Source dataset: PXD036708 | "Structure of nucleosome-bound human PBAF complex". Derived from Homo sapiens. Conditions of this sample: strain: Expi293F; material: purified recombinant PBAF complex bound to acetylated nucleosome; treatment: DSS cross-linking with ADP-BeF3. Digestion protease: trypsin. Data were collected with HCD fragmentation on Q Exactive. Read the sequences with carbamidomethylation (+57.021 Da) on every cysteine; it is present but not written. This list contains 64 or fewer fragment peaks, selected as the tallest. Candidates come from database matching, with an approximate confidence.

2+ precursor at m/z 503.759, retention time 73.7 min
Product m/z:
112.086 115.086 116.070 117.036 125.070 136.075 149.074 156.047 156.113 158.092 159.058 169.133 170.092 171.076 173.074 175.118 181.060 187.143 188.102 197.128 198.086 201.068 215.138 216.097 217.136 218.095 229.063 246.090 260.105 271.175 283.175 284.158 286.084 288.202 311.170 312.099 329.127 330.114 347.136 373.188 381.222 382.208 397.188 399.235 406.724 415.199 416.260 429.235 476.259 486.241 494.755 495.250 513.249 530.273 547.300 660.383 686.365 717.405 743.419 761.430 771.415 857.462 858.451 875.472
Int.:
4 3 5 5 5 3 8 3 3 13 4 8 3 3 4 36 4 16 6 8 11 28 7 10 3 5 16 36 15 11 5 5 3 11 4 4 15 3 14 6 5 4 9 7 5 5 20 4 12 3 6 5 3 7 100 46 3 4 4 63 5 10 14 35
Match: MNTIMQLR
ID confidence: firm
PTMs: none
Elemental formula: C41H75N13O12S2
Intensity explained: 77%
Bond coverage: 7 of 7
Cleavage: one end was not made by the enzyme
Residues whose order the peaks leave open: none
Matched peaks: 112.086: imm. R-NH3, 158.092: y(1)-NH3, 175.118: y(1), 187.143: int. TI-CO, 188.102: int. NT-CO, 197.128: int. TI-H2O, 198.086: int. NT-H2O, 215.138: int. TI, 216.097: int. NT, 218.095: a(2), 229.063: b(2)-NH3, 246.090: b(2), 260.105: int. MQ, 271.175: y(2)-NH3, 288.202: y(2), 329.127: b(3)-H2O, 330.114: b(3)-NH3, 347.136: b(3), 373.188: int. IMQ, 381.222: y(6) 2+, 399.235: y(3)-NH3, 416.260: y(3), 429.235: y(7)-H2O 2+, 494.755: parent-H2O 2+, 495.250: parent-NH3 2+, 530.273: y(4)-NH3, 547.300: y(4), 660.383: y(5), 743.419: y(6)-H2O, 761.430: y(6), 857.462: y(7)-H2O, 858.451: y(7)-NH3, 875.472: y(7)